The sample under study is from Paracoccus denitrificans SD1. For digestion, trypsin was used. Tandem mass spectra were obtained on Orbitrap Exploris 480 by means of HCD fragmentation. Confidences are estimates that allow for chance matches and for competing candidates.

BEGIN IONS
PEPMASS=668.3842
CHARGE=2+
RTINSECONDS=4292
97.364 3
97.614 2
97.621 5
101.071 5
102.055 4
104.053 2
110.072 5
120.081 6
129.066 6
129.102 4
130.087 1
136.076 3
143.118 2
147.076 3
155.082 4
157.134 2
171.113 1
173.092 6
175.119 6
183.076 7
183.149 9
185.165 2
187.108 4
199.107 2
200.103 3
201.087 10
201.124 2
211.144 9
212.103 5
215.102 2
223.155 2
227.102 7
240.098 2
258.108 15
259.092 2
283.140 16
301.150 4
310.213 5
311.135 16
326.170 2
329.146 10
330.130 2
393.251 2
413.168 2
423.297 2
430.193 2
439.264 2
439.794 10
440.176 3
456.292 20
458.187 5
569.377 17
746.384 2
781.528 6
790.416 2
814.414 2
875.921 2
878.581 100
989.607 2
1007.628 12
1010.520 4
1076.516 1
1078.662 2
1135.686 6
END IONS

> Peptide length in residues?
A total of 13 residues.

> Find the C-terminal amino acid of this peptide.
Arginine, i.e. R.

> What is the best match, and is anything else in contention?
EAGAEPLVLPLAR (almost certain)

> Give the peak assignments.
* 101.071 = int AG-28
* 102.055 = a_1
* 129.066 = int AG
* 173.092 = a_2
* 175.119 = y_1
* 183.076 = b_2-18
* 183.149 = int PL-28
* 199.107 = int EP-28
* 200.103 = int AGA
* 201.087 = b_2
* 211.144 = int PL
* 227.102 = int EP
* 240.098 = b_3-18
* 258.108 = b_3
* 301.150 = a_4
* 310.213 = int PLV
* 311.135 = b_4-18
* 329.146 = b_4
* 423.297 = int PLVL
* 430.193 = a_5
* 439.264 = y_4-17
* 439.794 = y_8^2+
* 440.176 = b_5-18
* 456.292 = y_4
* 458.187 = b_5
* 569.377 = y_5
* 781.528 = y_7
* 878.581 = y_8
* 989.607 = y_9-18
* 1007.628 = y_9
* 1078.662 = y_10
* 1135.686 = y_11

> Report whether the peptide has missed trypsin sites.
Zero missed sites.

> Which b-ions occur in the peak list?
b2, b3, b4 and b5.

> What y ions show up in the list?
y1, y4, y5, y7, y8, y9, y10 and y11.